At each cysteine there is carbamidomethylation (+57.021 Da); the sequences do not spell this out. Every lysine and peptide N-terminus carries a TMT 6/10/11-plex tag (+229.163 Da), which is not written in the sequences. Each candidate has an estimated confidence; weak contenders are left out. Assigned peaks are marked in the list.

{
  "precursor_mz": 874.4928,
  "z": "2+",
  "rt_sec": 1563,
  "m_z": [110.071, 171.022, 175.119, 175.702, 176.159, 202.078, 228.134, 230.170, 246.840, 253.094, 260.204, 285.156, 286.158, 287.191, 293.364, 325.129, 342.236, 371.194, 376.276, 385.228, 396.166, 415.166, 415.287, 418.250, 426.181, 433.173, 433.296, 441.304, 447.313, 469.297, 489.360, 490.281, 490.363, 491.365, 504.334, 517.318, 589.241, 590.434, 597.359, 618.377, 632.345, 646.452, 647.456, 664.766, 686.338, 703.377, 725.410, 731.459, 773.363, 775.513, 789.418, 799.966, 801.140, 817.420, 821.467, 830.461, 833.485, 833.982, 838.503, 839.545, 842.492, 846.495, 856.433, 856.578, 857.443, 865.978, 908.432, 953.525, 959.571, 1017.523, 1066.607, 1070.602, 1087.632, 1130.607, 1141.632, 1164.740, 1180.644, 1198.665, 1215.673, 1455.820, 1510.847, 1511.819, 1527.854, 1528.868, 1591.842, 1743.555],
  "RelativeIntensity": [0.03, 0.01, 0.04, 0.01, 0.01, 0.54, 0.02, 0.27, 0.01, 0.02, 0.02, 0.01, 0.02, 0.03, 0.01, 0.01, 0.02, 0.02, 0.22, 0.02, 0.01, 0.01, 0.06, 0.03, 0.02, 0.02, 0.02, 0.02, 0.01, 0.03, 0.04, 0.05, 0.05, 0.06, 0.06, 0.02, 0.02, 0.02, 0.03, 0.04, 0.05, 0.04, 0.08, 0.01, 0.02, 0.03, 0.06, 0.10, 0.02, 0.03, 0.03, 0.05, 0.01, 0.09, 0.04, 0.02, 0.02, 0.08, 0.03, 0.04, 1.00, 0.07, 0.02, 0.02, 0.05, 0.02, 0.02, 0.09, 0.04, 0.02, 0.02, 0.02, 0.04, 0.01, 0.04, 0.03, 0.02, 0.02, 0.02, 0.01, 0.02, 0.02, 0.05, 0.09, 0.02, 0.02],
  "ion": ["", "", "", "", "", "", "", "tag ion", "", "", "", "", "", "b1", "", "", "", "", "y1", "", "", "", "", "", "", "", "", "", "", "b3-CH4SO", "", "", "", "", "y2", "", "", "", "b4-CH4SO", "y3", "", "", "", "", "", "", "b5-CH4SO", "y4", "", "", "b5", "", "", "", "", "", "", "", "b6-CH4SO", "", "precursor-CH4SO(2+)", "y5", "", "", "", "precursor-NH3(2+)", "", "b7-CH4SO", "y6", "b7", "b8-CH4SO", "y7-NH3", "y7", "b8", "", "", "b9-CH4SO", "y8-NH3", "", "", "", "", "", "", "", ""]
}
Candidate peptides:
#1 GM[Oxidation]VQQIDLNQK: confident, 99%
Modifications: oxidation on M2; Elemental formula: C69[13C]8H132N18[15N]2O23S; Mass error: +0.4 ppm; Explained intensity: 49%; Backbone bonds with an ion: 8 of 10; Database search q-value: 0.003; Neutral mass: 1746.971 Da

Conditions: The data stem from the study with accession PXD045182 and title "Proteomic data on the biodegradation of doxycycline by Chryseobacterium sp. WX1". The sample was sourced from Chryseobacterium sp. P567. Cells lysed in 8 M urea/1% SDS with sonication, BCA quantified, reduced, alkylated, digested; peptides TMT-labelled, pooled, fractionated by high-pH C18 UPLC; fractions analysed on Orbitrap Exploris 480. Sample details: strain: WX1; material: cells; time: 24 h; medium: doxycycline degradation medium. The enzyme used for digestion was trypsin. Measured on Orbitrap Exploris 480 (HCD).